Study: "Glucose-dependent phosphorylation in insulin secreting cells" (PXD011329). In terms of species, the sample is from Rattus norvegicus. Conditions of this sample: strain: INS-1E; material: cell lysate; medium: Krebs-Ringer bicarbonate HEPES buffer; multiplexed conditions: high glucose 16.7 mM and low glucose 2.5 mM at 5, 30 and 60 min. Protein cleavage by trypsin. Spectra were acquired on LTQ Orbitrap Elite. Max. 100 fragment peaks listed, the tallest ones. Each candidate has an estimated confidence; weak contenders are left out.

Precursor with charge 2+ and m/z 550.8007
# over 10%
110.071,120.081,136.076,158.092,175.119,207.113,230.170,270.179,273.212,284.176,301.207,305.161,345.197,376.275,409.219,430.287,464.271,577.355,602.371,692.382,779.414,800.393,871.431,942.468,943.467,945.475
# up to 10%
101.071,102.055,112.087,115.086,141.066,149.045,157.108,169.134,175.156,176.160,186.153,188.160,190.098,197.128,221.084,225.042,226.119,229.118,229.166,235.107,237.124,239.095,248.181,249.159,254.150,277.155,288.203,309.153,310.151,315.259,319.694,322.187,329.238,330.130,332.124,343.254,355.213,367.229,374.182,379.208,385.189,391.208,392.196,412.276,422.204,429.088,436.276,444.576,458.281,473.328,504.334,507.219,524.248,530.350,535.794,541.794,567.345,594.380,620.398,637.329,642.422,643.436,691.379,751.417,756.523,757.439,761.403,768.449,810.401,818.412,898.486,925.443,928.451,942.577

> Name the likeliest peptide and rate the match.
(+229.16)-AYIDSFR
Estimated confidence: 0.99
Competing matches: none found

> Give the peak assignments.
  112.087 imm R-NH3
  120.081 imm F
  136.076 imm Y
  157.108 y1-H2O
  158.092 y1-NH3
  175.119 y1
  207.113 int(SF-CO)
  229.118 int(ID)
  230.170 cleaved tag
  235.107 int(SF)
  249.159 int(YI-CO)
  273.212 a1
  277.155 int(YI)
  301.207 b1
  305.161 y2-NH3
  322.187 y2
  391.208 y3-H2O
  392.196 y3-NH3
  409.219 y3
  436.276 a2
  464.271 b2
  507.219 y4-NH3
  524.248 y4
  541.794 parent-H2O(2+)
  577.355 b3
  637.329 y5
  692.382 b4
  751.417 a5
  761.403 b5-H2O
  779.414 b5
  800.393 y6

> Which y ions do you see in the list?
y1, y2, y3, y4, y5 and y6.

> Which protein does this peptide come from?
Aspartate--tRNA ligase, cytoplasmic (Dars1, P15178), residues 454 to 460.

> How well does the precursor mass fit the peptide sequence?
From the calculated m/z, 550.8005, an error of +0.3 ppm follows.

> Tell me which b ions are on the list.
b1, b2, b3, b4 and b5.